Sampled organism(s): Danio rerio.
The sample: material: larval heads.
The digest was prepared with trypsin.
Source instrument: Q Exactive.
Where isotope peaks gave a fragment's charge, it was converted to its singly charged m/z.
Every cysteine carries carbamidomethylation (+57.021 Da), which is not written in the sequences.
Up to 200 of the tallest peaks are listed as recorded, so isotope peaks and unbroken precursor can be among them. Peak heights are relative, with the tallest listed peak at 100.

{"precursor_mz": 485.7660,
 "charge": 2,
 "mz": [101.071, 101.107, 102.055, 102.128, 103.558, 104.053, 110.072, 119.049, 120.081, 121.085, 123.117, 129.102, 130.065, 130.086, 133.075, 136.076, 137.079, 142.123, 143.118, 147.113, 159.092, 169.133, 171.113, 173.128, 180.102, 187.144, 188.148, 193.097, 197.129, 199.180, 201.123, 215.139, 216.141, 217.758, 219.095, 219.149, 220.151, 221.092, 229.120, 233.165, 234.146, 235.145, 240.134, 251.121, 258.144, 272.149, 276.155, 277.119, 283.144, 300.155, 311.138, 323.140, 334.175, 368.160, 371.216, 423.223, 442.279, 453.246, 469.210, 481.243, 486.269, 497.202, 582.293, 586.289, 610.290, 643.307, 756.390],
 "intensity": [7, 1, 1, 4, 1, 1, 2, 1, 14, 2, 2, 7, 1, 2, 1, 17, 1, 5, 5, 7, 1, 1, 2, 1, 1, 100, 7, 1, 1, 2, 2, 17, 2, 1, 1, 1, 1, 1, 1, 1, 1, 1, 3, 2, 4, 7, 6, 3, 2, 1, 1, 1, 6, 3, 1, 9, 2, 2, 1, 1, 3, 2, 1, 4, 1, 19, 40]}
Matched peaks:
- y_1, 147.113
- y_2, 276.155
- y_3, 423.223
- y_4, 586.289
- y_5, 643.307
- y_6, 756.390
- b_2, 215.139
- y_1-18, 129.102
- y_1-17, 130.086
- y_2-18, 258.144
- b_2-18, 197.129
- a_2, 187.144
- IG-28 internal, 143.118
- IG internal, 171.113
- GY-28 internal, 193.097
- GY internal, 221.092
- FE internal, 277.119
- YF-28 internal, 283.144
- YF internal, 311.138
- IGY internal, 334.175
- GYF internal, 368.160
- IGYF internal, 481.243
- GYFE internal, 497.202
- immonium K, 101.107
- immonium E, 102.055
- immonium F, 120.081
- immonium Y, 136.076
- immonium F isotope, 121.085
- immonium Y isotope, 137.079
- a_2 isotope, 188.148
- b_2 isotope, 216.141
Potential peptides:
1. TIIGYFEK, secure
Explained intensity: 82% | Bonds covered: 6 of 7 | Source protein: Endoplasmic reticulum protein 44 (erp44, Q6P3G9) | Position in protein: 162-169 | Order taken from the database: T1-I2